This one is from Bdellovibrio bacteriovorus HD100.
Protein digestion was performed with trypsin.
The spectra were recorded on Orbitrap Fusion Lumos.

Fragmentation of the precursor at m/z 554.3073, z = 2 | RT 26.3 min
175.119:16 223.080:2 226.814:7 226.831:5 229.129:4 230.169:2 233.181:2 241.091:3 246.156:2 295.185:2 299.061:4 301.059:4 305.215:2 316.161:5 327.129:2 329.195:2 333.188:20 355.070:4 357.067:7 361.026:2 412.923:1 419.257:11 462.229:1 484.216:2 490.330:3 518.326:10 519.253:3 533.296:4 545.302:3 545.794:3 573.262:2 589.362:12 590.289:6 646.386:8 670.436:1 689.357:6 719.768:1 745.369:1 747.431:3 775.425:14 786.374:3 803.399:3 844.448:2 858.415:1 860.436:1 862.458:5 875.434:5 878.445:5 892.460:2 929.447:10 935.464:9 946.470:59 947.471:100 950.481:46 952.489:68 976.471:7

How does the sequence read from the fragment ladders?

The precursor ion at m/z 554.3073 carries charge 2+, so its neutral mass is 1106.600 Da.

In the y series, reading runs from the C-terminus and begins at water plus a proton (19.018):
y1 175.119: +156.101 = R
y2 246.156: +71.037 = A
y3 333.188: +87.032 = S
y4 462.229: +129.041 = E
y5 519.253: +57.024 = G
y6 590.289: +71.036 = A
y7 689.357: +99.068 = V
Last y ion to whole peptide (MH+): 418.25 = N with the terminal +304.21

Reading from the N-terminal end, the b series starts at a proton (1.007):
b1 419.257: +418.250 = N with the terminal +304.21
b2 518.326: +99.069 = V
b3 589.362: +71.036 = A
b4 646.386: +57.024 = G
b5 775.425: +129.039 = E
b6 862.458: +87.033 = S
From the last b ion up to MH+ less water: 227.14 = a gap that could be A + R, or L/I + N, or Q + V

The peptide matched here is [+304.2071]-NVAGESAR; its mass is calculated as 1106.600 Da.

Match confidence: very strong, 99%
Fragment ions: 175.119 y1 | 229.129 y2-NH3 | 246.156 y2 | 305.215 whole tag | 316.161 y3-NH3 | 333.188 y3 | 419.257 b1 | 462.229 y4 | 490.330 a2 | 518.326 b2 | 519.253 y5 | 545.302 p-H2O 2+ | 545.794 p-NH3 2+ | 573.262 y6-NH3 | 589.362 b3 | 590.289 y6 | 646.386 b4 | 689.357 y7 | 747.431 a5 | 775.425 b5 | 844.448 b6-H2O | 862.458 b6